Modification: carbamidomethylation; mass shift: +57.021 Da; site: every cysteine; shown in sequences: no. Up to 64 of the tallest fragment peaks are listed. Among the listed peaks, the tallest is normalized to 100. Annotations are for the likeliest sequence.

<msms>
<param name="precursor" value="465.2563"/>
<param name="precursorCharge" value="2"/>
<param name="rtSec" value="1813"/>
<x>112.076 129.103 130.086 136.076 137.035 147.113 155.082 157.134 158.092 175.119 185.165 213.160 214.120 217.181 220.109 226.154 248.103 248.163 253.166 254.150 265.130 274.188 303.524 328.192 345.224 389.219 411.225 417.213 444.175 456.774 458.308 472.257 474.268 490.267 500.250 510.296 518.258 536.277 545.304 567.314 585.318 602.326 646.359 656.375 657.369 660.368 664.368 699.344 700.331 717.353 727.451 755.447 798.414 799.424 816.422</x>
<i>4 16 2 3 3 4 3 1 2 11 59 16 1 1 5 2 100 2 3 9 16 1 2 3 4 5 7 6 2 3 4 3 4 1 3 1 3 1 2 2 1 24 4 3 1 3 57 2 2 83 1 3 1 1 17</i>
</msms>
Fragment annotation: [(717.353, "y7"), (185.165, "a2"), (602.326, "y6"), (816.422, "y8"), (213.160, "b2"), (175.119, "y1"), (345.224, "y3"), (474.268, "y4"), (158.092, "y1-NH3"), (699.344, "y7-H2O"), (700.331, "y7-NH3"), (545.304, "y5"), (274.188, "y2"), (798.414, "y8-H2O")]
Hits:
* IVDGAEAVR, confident, 99%
Formula: C39H68N12O14 | Protein: Dihydrolipoyllysine-residue succinyltransferase component of 2-oxoglutarate dehydrogenase complex (odhB, A0ABT6TBZ3) | Measured neutral mass: 928.498 Da

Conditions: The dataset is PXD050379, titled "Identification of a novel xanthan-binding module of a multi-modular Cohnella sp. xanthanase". The sample analysed here came from Cohnella sp. Enzyme used for proteolysis: trypsin. Spectra from Q Exactive HF, fragmentation method HCD.